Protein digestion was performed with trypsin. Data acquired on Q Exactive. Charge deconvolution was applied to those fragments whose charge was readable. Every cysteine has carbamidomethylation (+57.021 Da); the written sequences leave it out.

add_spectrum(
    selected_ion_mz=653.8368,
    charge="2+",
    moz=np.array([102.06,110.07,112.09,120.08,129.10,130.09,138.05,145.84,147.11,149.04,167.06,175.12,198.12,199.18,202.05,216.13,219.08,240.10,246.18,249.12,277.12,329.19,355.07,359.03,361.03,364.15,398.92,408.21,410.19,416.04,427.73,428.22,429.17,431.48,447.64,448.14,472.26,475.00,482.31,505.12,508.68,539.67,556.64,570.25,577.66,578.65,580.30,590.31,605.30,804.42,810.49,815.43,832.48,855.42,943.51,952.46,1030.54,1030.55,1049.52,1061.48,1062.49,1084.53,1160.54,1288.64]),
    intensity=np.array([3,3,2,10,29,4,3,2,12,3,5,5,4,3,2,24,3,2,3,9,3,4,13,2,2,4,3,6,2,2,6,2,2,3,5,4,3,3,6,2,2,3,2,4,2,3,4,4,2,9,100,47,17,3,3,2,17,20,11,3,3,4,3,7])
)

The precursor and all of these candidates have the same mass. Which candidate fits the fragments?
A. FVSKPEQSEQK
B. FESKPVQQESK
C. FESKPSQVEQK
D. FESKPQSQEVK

Pick D, FESKPQSQEVK.

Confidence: very high, 99%
Fragment ions:
mz,ion
102.06,imm(E)
120.08,imm(F)
129.10,y1-H2O+
130.09,y1-NH3+
147.11,y1+
246.18,y2+
249.12,a2+
277.12,b2+
364.15,b3+
408.21,y7++
472.26,y8++
570.25,internal PQSQE
580.30,y10++
590.31,y5+
815.43,y7+
943.51,y8+
1030.55,y9+
1061.48,b9+
1160.54,b10+